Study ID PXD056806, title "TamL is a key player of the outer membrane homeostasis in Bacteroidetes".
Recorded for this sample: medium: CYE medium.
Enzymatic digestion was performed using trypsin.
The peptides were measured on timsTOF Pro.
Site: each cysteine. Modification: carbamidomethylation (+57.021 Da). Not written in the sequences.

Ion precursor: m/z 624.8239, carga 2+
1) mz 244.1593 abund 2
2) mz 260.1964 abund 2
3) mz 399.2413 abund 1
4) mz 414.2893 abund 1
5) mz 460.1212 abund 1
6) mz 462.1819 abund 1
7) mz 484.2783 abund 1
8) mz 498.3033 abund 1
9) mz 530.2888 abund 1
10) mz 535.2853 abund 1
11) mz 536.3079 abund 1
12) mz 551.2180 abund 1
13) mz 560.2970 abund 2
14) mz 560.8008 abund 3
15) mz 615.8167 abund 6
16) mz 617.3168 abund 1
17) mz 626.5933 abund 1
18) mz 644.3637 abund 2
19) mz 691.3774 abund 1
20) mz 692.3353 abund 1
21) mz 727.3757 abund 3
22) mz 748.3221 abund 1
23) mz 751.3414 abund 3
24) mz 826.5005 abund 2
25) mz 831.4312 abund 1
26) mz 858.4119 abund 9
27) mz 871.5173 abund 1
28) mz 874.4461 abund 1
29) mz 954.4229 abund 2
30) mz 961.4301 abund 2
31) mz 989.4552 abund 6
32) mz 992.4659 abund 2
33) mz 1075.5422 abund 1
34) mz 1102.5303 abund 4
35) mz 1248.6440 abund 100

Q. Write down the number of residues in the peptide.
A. Residues: 11.

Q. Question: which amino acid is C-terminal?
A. The residue is lysine (K).

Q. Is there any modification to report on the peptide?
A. No modifications to list.

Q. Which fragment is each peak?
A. 260.1964 is y2 +LK, 751.3414 is y7, 560.2970 is y10(2+) +IRV, 399.2413 is b3 +EIR, 498.3033 is b4 +V, 727.3757 is b7 +DGG, 858.4119 is b8 +M, 989.4552 is b9 +M, 1102.5303 is b10 +L, 615.8167 is precursor-H2O(2+), 1248.6440 is precursor

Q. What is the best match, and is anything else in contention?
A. EIRVDGGMMLK, firm, 99%

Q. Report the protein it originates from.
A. Large ribosomal subunit protein uL22 (rplV, A5FMZ5), residues 93 to 103.

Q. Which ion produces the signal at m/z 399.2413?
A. The peak at m/z 399.2413 is the ion b3, which here means the first 3 residues (EIR), charge 1+.